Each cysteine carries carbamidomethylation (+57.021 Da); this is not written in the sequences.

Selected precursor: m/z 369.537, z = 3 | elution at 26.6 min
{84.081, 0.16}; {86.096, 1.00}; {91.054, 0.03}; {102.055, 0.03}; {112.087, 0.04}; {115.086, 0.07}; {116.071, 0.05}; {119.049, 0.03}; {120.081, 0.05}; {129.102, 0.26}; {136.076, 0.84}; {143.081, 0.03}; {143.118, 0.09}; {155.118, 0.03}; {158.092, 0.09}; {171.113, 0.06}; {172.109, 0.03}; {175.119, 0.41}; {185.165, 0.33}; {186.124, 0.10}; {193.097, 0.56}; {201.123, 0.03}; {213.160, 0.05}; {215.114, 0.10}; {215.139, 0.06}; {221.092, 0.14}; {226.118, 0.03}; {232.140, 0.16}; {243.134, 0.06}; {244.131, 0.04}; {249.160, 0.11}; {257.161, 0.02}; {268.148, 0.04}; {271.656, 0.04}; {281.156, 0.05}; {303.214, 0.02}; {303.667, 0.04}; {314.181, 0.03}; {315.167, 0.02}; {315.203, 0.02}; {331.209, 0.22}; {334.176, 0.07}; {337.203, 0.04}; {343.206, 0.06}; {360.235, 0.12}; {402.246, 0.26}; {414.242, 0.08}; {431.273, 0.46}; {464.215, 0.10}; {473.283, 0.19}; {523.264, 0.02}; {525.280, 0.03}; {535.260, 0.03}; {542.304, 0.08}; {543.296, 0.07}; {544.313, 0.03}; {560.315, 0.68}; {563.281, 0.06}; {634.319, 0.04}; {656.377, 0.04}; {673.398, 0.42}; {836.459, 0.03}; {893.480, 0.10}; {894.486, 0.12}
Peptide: GYKDVAAAVGR - 0.99
PTMs: none | Chemical formula: C48H79N15O15 | Calculated monoisotopic mass: 1105.5880 Da | Intensity explained: 39% | Cleavages seen: 8 of 10 | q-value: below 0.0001 | Protein match: Dihydroorotate dehydrogenase (quinone), mitochondrial (TGME49_210790, A0A125YJK1) | Protein's organism: Toxoplasma gondii | Measured neutral mass: 1105.589 Da
Annotation: immonium K-NH3 84.08; immonium R-NH3 112.09; immonium Y 136.08; y1-NH3 158.09; y1 175.12; a2 193.10; y2-NH3 215.11; b2 221.09; y2 232.14; y3-NH3 314.18; y3 331.21; y4 402.25; b4 464.22; y5 473.28; b5 563.28; b6 634.32

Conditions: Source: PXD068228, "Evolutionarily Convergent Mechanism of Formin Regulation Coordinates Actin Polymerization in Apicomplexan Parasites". Sampled organism(s): Toxoplasma gondii ME49. Conditions of this sample: strain: ME49; extract: in-gel tryptic digest. The digesting enzyme was trypsin. Spectrometer: Orbitrap Eclipse.